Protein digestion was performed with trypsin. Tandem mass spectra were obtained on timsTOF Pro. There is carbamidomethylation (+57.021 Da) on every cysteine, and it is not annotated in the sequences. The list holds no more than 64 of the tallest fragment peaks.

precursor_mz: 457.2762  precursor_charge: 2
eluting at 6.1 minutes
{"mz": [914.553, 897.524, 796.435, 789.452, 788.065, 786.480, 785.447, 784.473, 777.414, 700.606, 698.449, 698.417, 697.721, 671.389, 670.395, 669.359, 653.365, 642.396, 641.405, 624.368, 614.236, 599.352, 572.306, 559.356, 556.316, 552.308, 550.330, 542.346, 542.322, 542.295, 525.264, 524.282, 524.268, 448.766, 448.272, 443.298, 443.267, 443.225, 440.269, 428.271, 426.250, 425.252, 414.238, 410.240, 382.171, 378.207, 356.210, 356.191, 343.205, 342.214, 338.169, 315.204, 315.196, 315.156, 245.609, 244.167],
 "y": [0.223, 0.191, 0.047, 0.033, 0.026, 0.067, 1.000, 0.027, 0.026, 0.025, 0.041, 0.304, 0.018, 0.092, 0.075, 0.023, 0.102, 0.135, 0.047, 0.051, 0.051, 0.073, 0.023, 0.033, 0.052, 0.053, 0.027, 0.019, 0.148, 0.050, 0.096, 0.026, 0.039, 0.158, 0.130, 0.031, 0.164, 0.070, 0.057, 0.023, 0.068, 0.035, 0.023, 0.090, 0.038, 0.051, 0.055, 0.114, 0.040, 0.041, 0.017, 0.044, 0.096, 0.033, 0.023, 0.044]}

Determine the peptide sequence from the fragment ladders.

With a charge of 2+, the precursor at m/z 457.2762 amounts to 912.538 Da as a neutral molecule.

Stepping through the y ions from the C-terminus, beginning from water plus a proton (19.018):
y2 244.167: +225.149 = a gap that may be K + P (this step gives no order)
y3 315.204: +71.037 = A
y4 443.267: +128.063 = Q
y5 542.322: +99.055 = V
y6 641.405: +99.083 = V
y7 698.417: +57.012 = G
y8 785.447: +87.030 = S
The whole peptide (MH+) lies 128.10 above the last y ion, matching K

b ions in order from the N-terminus, measured from a proton (1.007):
b? 599.352: +598.345 = a stretch of undetermined residues
b? 670.395: +71.043 = A
Delta (MH+ - H2O - last b): 225.14 = a gap that may be K + P (this step gives no order)

These singly charged ions give only part of the sequence: KSGVVQA<225.149>.

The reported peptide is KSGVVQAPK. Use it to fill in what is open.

Gap 225.149 -> PK (225.148)
Total: 912.539 Da calculated, 912.538 Da from the precursor.

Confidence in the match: confident
Fragment annotation:
244.167,y2
315.204,y3
425.252,y4-18
443.267,y4
448.272,precursor-18^2
448.766,precursor-17^2
542.322,y5
599.352,b6
624.368,y6-17
641.405,y6
642.396,a7
653.365,b7-17
670.395,b7
698.417,y7
785.447,y8